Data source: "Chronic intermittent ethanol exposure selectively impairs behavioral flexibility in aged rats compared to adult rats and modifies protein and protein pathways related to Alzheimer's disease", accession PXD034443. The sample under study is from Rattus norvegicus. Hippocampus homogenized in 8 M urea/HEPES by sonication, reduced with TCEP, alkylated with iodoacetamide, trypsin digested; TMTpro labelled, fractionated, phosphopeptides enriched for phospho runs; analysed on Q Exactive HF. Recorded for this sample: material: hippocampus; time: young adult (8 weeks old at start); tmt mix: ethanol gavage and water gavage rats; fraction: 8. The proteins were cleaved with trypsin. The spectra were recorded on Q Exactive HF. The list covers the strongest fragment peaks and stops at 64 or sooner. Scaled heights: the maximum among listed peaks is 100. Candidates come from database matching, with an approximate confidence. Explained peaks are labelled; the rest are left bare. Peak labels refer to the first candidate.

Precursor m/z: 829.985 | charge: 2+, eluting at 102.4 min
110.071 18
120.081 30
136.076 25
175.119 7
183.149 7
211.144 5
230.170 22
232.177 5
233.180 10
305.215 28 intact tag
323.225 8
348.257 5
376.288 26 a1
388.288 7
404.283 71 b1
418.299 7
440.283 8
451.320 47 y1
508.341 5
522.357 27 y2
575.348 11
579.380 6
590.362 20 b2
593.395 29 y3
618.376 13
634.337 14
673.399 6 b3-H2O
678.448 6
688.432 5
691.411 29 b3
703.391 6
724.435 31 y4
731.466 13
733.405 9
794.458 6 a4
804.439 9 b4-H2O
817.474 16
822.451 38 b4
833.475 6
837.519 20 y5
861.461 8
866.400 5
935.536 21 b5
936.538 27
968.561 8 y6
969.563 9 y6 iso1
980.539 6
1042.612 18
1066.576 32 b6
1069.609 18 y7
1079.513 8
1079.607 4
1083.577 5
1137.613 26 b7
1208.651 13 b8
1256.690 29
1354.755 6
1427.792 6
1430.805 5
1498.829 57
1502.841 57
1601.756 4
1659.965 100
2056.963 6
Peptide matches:
1. (+304.21)-VWTMLMAAK(+304.21), very strong
PTMs: a TMTpro tag on the N-terminus and a TMTpro tag on K9
Chemical formula: C64[13C]14H129N13[15N]4O17S2
Matched intensity: 45%
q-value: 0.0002